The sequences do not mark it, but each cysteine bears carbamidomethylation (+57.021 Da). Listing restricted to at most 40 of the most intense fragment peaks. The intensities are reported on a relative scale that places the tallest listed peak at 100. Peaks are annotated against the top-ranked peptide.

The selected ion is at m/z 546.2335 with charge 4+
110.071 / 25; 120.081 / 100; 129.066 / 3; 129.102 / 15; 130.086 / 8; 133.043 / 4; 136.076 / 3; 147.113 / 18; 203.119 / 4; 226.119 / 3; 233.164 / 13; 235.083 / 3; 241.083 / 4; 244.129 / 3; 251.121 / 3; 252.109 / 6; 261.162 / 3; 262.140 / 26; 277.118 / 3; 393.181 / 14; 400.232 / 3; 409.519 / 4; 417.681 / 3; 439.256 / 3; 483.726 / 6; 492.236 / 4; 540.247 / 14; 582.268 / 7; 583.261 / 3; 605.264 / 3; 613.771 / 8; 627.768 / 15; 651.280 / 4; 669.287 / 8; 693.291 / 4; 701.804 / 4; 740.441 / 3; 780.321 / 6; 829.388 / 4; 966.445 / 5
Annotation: 147.113 (y1), 262.140 (y2), 393.181 (y3), 540.247 (y4), 669.287 (y5), 261.162 (b2), 829.388 (b7), 966.445 (b8), 483.726 (b8++), 627.768 (b10++), 693.291 (b11++), 129.102 (y1-H2O), 130.086 (y1-NH3), 244.129 (y2-H2O), 651.280 (y5-H2O), 780.321 (y6-NH3), 582.268 (b5-NH3), 233.164 (a2), 252.109 (NH internal), 277.118 (EF internal), 110.071 (H immonium), 120.081 (F immonium), 133.043 (C(cam) immonium)
Leading candidate: FLNHSTEHQCMQEFMDK
Reliability: very high, 99%
Modifications: only the fixed ones; Elemental formula: C92H136N26O30S3; Calculated monoisotopic mass: 2180.9078 Da; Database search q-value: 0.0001; From protein: Histamine N-methyltransferase (HNMT, P50135); Observed mass: 2180.905 Da

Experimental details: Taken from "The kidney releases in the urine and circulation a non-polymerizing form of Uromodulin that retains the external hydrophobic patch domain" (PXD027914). Sample: Homo sapiens. Conditions of this sample: material: urine; method: Orbitrap Exploris 480, FAIMS 3 compensation voltages, 180 min gradient. The protease here was trypsin. Acquired with HCD fragmentation.